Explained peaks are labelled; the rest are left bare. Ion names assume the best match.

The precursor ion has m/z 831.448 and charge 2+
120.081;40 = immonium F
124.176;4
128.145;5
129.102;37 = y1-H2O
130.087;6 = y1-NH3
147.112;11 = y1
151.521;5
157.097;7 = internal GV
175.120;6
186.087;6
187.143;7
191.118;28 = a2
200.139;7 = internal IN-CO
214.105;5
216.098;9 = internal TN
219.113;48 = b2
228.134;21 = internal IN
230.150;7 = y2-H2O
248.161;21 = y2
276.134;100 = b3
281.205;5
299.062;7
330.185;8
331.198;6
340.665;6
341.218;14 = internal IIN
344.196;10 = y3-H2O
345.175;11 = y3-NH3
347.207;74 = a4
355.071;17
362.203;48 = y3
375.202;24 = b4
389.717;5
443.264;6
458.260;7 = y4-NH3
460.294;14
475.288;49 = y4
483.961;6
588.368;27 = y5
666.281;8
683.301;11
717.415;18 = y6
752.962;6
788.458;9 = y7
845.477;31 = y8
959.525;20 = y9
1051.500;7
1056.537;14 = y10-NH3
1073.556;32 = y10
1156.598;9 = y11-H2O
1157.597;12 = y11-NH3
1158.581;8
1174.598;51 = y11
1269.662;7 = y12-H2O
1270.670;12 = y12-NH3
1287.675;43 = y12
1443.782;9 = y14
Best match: FAGVLTNNGAEIINTK
Estimated probability: 0.99
Other possibilities: -
Chemical formula: C73H120N20O24 | Theoretical neutral mass: 1660.8784 Da | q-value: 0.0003 | Stretches of unproven order: F1-A2

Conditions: Cleaved with trypsin. Run on Q Exactive HF, fragmented with HCD.